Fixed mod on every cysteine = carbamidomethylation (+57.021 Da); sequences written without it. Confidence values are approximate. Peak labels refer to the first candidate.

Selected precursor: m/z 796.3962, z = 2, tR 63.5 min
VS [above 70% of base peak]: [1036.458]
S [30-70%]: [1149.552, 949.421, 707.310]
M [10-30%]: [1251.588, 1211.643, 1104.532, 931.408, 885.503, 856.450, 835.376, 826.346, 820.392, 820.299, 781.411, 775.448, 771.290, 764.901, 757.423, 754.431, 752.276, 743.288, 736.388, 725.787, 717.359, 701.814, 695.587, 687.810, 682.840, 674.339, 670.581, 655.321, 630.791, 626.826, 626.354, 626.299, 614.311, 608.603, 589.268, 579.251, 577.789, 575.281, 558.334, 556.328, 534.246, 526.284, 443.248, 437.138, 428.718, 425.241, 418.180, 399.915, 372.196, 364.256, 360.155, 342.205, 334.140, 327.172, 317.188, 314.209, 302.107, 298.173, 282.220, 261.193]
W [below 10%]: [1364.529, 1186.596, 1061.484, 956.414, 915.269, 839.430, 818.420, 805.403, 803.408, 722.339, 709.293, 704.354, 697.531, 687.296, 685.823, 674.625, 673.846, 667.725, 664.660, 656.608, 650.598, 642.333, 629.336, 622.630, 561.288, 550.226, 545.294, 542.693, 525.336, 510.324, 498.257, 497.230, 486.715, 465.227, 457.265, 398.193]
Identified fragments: 1036.458 [y9]; 1149.552 [y10]; 707.310 [y6]; 949.421 [y8]; 820.392 [y7]; 443.248 [b4]; 425.241 [b4-H2O]; 885.503 [b8]; 342.205 [b3]; 314.209 [a3]; 931.408 [y8-H2O]; 317.188 [y3]; 556.328 [b5]; 575.281 [y10++]; 579.251 [y5]; 673.846 [y12-NH3++]; 457.265 [int(ELTL)]; 1186.596 [y11-CH4SO]
Call: VELTLSELQDM(+15.99)AAR [very high]
Mods: oxidation on M11
Elemental formula: C66H114N18O25S
Calculated monoisotopic mass: 1590.7923 Da
Mass error: -9.1 ppm
Explained intensity: 30%
Bond coverage: 8 of 13
Source protein: Protein phosphatase 1 regulatory subunit 13B (PPP1R13B, A0A3Q1LWL2)
Residues: 124-137

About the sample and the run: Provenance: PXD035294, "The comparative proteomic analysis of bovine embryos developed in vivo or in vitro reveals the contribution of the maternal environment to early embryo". Species: Bos taurus. Protein digestion was performed with trypsin. Instrument: timsTOF.